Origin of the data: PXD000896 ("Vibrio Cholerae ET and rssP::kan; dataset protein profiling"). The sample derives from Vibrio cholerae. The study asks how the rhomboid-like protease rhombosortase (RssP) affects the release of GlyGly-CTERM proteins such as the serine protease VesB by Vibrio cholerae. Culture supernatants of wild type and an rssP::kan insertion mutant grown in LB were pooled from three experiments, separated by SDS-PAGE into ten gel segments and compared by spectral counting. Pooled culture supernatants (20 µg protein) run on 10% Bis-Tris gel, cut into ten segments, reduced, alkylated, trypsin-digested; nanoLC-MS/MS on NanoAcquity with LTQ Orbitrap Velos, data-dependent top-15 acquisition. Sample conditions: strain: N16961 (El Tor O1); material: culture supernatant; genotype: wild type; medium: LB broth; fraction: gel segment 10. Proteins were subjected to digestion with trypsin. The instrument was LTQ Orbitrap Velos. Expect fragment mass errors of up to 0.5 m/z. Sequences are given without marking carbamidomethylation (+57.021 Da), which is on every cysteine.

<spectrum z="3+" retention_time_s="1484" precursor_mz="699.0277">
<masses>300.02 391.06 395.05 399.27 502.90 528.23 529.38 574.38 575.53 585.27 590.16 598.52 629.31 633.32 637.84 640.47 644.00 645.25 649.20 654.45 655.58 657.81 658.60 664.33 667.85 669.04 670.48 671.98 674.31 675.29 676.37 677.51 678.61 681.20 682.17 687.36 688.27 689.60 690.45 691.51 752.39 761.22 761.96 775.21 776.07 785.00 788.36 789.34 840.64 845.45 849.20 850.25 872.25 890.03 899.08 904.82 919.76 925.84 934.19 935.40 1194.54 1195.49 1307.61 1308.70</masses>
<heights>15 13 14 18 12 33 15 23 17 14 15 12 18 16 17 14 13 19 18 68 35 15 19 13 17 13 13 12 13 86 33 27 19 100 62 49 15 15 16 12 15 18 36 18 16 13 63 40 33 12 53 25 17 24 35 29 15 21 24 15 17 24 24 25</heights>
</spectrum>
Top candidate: DLAVEFIENYLLTNDGLR
Reliability: 99%
Molecular formula: C94H147N23O31; Calculated mass: 2094.0633 Da; Matched intensity: 30%; Backbone bonds with an ion: 6 of 17; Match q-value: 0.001; From protein: Maltodextrin-binding protein (malE, K7SUD6); Position in protein: 310-327; Residues whose order the peaks leave open: D1-L2, F6-Y10, L11-T13, N14-R18
Peak labels: 300.02 b3, 399.27 b4, 528.23 b5, 529.38 b5 isotope, 574.38 y5, 645.25 b11-H2O 2+ or y11-H2O 2+, 654.45 y11 2+ or b11 2+, 675.29 y6 or b6, 752.39 b13-H2O 2+, 788.36 y7 or b7, 849.20 y14 2+, 934.19 y16 2+, 1194.54 b10, 1307.61 y11 or b11